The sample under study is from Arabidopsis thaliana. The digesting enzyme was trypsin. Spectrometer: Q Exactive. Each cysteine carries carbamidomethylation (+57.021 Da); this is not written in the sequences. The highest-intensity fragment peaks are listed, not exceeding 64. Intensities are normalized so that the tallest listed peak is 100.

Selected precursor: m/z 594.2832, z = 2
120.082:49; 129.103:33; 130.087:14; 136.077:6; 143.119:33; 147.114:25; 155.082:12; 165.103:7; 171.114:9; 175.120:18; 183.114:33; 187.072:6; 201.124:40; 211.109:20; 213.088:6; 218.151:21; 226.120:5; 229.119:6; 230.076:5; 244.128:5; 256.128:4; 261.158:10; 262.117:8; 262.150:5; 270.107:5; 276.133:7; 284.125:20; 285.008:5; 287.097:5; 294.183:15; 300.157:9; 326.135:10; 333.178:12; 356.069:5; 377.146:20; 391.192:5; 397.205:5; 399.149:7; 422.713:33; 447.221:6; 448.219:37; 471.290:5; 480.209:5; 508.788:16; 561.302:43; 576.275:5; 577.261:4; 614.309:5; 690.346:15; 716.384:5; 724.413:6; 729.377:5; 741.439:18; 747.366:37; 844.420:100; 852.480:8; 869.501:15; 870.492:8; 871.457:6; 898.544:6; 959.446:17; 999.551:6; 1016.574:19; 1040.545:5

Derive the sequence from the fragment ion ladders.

With a charge of 2+, the precursor at m/z 594.2832 amounts to 1186.552 Da as a neutral molecule.

Take water plus a proton (19.018) as the start and read the y series from the C-terminus:
y1 175.120: +156.102 = R
y3 391.192: +216.072 = a gap, perhaps D + T, or E + S
y4 448.219: +57.027 = G
y5 561.302: +113.083 = L/I
y6 690.346: +129.044 = E
y7 747.366: +57.020 = G
y8 844.420: +97.054 = P
y9 959.446: +115.026 = D
End of the y ladder to MH+: 228.11 = a gap, perhaps D + L/I, or E + V, or M + P

So far the sequence reads [228.11 Da]DPGELG[216.072 Da]R, with masses in place of the unread parts. Leu and Ile weigh the same, so both are written L.

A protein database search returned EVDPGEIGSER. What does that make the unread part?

- EV: calculated 228.111, observed 228.11
- SE: calculated 216.075, observed 216.072
Calculated mass 1186.547 Da; observed 1186.552 Da.

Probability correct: 0.99
Fragment ions: 844.420 is y8 | 561.302 is y5 | 201.124 is a2 | 448.219 is y4 | 747.366 is y7 | 422.713 is y8^2 | 143.119 is int(IG-28) | 211.109 is b2-18 | 284.125 is int(PGE) | 175.120 is y1 | 959.446 is y9 | 690.346 is y6 | 155.082 is int(PG) | 326.135 is b3-18 | 300.157 is int(GEI) | 171.114 is int(IG) | 187.072 is int(GE) | 213.088 is int(DP) | 229.119 is b2 | 391.192 is y3 | 270.107 is int(DPG) | 480.209 is b5-18